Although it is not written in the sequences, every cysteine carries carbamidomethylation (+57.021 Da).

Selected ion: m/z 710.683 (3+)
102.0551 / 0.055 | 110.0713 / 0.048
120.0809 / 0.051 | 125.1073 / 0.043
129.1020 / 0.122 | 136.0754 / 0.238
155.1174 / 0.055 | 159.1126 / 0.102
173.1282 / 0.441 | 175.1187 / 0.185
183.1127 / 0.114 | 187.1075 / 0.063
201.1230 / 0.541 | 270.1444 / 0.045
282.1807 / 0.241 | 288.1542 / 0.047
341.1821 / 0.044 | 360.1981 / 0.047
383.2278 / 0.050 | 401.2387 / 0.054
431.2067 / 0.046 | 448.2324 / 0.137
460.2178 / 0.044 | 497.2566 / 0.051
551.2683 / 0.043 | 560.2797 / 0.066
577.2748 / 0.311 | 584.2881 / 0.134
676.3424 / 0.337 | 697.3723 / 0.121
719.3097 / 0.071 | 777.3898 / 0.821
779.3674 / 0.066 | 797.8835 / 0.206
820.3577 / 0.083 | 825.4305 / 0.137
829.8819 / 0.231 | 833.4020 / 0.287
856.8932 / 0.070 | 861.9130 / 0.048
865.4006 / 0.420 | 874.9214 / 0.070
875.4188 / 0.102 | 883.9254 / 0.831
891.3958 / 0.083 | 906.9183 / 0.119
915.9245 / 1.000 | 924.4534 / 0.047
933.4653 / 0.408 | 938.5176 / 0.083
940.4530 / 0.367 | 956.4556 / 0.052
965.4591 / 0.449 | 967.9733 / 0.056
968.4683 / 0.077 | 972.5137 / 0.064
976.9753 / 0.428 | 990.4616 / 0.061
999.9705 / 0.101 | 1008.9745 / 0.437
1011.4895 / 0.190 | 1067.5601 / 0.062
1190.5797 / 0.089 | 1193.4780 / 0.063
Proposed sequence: LSVTATRENM(+15.99)AYTVECLR - secure, 99%
Modified residues: oxidation on M10; Share of listed intensity explained: 84%; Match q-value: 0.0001; Source protein: Cytochrome b-c1 complex subunit 2, mitochondrial (UQCRC2, P22695); Position in protein: 110-127; Species: Homo sapiens; Order not shown by the fragments: T6-N9, C16-L17
Identified fragments: y15(2+) = 915.9245 | y15-CH4SO(2+) = 883.9254 | y6 = 777.3898 | b2 = 201.1230 | y16(2+) = 965.4591 | a2 = 173.1282 | y17(2+) = 1008.9745 | y17-CH4SO(2+) = 976.9753 | y14(2+) = 865.4006 | y16-CH4SO(2+) = 933.4653 | y7 = 940.4530 | y5 = 676.3424 | y4 = 577.2748 | y14-CH4SO(2+) = 833.4020 | b3-H2O = 282.1807 | imm. Y = 136.0754 | y13(2+) = 829.8819 | y13-CH4SO(2+) = 797.8835 | y8 = 1011.4895 | y1 = 175.1187 | y3 = 448.2324 | y15-H2O(2+) = 906.9183 | b2-H2O = 183.1127 | internal SV-CO = 159.1126 | y17-H2O(2+) = 999.9705 | b11 = 1190.5797 | y14-NH3(2+) = 856.8932 | b10(2+) = 560.2797 | b9 = 972.5137 | internal SV = 187.1075 | imm. E = 102.0551 | b4 = 401.2387 | y16-H2O(2+) = 956.4556 | b4-H2O = 383.2278 | internal SVT = 288.1542 | y3-NH3 = 431.2067 | internal SVT-H2O = 270.1444 | b10-H2O(2+) = 551.2683
Further peaks fit a co-eluting peptide: KM(+15.99)EGDLNEMEIQLSHANR, charge 3, m/z 711.00; its peaks: y3 = 360.1981 | y4 = 497.2566 | y5 = 584.2881 | y6 = 697.3723 | y7 = 825.4305 | y8 = 938.5176 | y9 = 1067.5601 | b10 = 1193.4780

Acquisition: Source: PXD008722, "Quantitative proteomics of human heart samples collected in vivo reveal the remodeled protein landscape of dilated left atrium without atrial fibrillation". This sample is of Homo sapiens origin. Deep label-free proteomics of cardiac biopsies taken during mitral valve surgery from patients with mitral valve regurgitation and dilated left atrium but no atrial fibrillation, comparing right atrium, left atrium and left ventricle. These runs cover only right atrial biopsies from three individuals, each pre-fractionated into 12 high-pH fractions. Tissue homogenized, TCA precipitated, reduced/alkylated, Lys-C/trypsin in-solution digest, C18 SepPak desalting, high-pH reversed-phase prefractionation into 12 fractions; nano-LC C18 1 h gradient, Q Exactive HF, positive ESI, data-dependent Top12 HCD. Recorded for this sample: material: right atrium biopsy; clinical group: mitral valve regurgitation; fraction: 2. Protein cleavage by trypsin. Fragmentation was carried out by HCD.